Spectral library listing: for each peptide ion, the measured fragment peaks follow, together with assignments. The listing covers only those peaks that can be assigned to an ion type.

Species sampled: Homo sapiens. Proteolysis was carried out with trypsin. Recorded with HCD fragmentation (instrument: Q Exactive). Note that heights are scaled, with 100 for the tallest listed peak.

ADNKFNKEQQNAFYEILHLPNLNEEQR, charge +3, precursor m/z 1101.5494
{251.152, 6}[int LH] {303.178, 7}[y2] {576.281, 7}[b5] {625.322, 7}[y10^2+] {690.321, 5}[b6] {902.439, 5}[y7]
{914.422, 8}[b15^2+] {970.954, 6}[b16^2+] {982.458, 6}[y8-NH3] {999.487, 100}[y8] {1027.492, 5}[b17^2+] {1087.530, 4}[b18-NH3^2+]
{1095.539, 5}[p-H2O^3+] {1112.573, 29}[y9] {1114.558, 7}[y18^2+] {1152.576, 12}[b19^2+] {1243.108, 5}[y20^2+] {1249.630, 29}[y10]
{1362.712, 11}[y11] {1363.712, 12}[y11 iso1] {1364.183, 4}[y22^2+] {1364.694, 11}[y22^2+ iso1] {1437.703, 5}[y23^2+] {1604.827, 5}[y13]
{2054.008, 5}[b17]
Estimated confidence: 0.99

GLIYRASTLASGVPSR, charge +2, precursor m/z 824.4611
{136.076, 30}[immonium Y] {175.119, 25}[y1] {342.177, 23}[y3-NH3] {359.205, 100}[y3] {515.294, 25}[y5] {602.327, 40}[y6]
{673.365, 74}[y7] {786.445, 40}[y8] {887.499, 31}[y9] {974.528, 82}[y10] {1045.566, 46}[y11]
Estimated confidence: 0.99